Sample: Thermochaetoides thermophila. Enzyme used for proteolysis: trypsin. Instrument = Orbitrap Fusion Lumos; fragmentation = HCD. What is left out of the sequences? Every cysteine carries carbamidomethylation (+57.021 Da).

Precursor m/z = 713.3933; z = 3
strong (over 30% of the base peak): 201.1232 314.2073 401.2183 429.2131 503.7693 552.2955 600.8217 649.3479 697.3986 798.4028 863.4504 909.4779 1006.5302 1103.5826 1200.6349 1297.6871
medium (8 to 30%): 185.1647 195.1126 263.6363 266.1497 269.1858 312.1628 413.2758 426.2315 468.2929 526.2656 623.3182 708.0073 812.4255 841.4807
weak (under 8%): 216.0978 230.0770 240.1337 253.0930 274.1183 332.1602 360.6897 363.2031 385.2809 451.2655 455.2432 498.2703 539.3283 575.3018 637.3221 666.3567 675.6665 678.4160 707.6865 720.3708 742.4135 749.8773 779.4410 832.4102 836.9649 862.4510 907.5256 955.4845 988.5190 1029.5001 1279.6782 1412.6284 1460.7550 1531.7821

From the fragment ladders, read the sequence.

The precursor m/z of 713.3933 at charge 3+ translates to a neutral mass of 2137.158 Da.

Stepping through the y ions from the C-terminus, beginning from water plus a proton (19.018):
y ion 468.2929: +449.2751 = a gap (residues unknown)
y ion 539.3283: +71.0354 = A
y ion 697.3986: +158.0703 = a gap consistent with A + S, or G + T
y ion 812.4255: +115.0269 = D
y ion 909.4779: +97.0524 = P
y ion 1006.5302: +97.0523 = P
y ion 1103.5826: +97.0524 = P
y ion 1200.6349: +97.0523 = P
y ion 1297.6871: +97.0522 = P
y ion 1460.7550: +163.0679 = Y
y ion 1531.7821: +71.0271 = A
Taking the last y ion from MH+ leaves 606.38 = a gap (residues unknown)

Here is the b series, read from the N-terminus and starting from a proton (1.007):
b2 201.1232: +200.1159 = a gap consistent with L/I + S, or T + V
b3 314.2073: +113.0841 = L/I
b4 413.2758: +99.0685 = V
b ion 678.4160: +265.1402 = a gap consistent with H + K
b ion 841.4807: +163.0647 = Y

The complement of y 1531.7821 lies 194.11 from b 413.2758: a gap consistent with P + P

So far the sequence reads (200.1159 Da)LV(194.11 Da)AYPPPPPD(158.0703 Da)A(449.2751 Da), with masses in place of the unread parts. Leu and Ile weigh the same, so both are written L.

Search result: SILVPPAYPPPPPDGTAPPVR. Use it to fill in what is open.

Gap 200.1159 -> SI (200.116)
Gap 194.11 -> PP (194.106)
Gap 158.0703 -> GT (158.069)
Gap 449.2751 -> PPVR (449.275)
Whole peptide: calculated 2137.157 Da, measured 2137.158.

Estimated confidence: 0.99
Fragment ions:
314.21 b3
863.45 y17^2
1297.69 y13
201.12 b2
429.21 internal-PPAY
649.35 y13^2
552.30 y11^2
1200.63 y12
1103.58 y11
1006.53 y10
909.48 y9
503.77 y10^2
697.40 y7
600.82 y12^2
526.27 internal-PPAYP
266.15 internal-PPA
468.29 y4
413.28 b4
841.48 b8
195.11 internal-PP
623.32 internal-PPAYPP
812.43 y8
385.28 a4
332.16 internal-PAY
451.27 y4-NH3
539.33 y5
455.24 y9^2
1460.76 y14
1279.68 y13-H2O
678.42 b7
1531.78 y15
988.52 y10-H2O